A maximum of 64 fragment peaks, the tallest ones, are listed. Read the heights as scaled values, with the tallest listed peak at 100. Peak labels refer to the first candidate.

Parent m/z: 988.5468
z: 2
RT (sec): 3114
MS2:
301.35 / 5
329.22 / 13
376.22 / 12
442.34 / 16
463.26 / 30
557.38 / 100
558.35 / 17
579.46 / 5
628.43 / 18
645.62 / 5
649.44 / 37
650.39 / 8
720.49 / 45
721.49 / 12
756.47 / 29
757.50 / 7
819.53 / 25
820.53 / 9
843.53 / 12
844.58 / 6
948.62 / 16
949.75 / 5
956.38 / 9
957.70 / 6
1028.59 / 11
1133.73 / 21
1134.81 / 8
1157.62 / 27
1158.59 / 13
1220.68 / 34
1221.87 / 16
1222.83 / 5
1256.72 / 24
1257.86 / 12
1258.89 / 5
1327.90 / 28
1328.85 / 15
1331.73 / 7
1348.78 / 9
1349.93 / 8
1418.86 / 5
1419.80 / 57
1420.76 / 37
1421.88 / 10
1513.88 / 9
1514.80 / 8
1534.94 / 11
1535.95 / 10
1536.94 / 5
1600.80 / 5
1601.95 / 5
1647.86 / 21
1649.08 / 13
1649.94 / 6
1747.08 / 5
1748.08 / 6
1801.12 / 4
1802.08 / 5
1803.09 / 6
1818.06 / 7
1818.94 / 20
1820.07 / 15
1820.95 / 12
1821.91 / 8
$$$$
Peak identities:
301.35 a1
329.22 b1
376.22 y1
442.34 b2
463.26 y2
557.38 b3
558.35 b3 isotope
628.43 b4
649.44 y3
650.39 y3 isotope
720.49 y4
721.49 y4 isotope
756.47 b5
757.50 b5 isotope
819.53 y5
820.53 y5 isotope
843.53 b6
844.58 b6 isotope
948.62 y6
949.75 y6 isotope
1028.59 b8
1133.73 y8
1134.81 y8 isotope
1157.62 b9
1158.59 b9 isotope
1220.68 y9
1221.87 y9 isotope
1256.72 b10
1257.86 b10 isotope
1331.73 y10-17
1348.78 y10
1349.93 y10 isotope
1419.80 y11
1420.76 y11 isotope
1513.88 b12
1514.80 b12 isotope
1534.94 y12
1535.95 y12 isotope
1600.80 b13
1601.95 b13 isotope
1647.86 y13
Sequences that fit:
1. [+229.1629]-VLDAQSGQEVAWSK[+229.1629] 99%
Formula: C82[13C]8H144N20[15N]2O27
Theoretical neutral mass: 1975.0780 Da
Bond coverage: 12 of 13
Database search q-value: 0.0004
Taxon: Pelagomonas calceolata
Measured neutral mass: 1975.079 Da

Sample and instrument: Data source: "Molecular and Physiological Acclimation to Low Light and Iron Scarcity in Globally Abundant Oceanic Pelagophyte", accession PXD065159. This one is from Pelagomonas calceolata. The sample: strain: CCMP1756; material: cells; medium: Aquil synthetic seawater; mixed conditions: iron replete, deplete and resupply at high and low light, day and night, plus pooled reference; fraction: 9. The digesting enzyme was trypsin. The measurements used LTQ Orbitrap Velos as the mass spectrometer and CID for fragmentation. Low-resolution MS/MS; allow 0.5 m/z on fragment masses.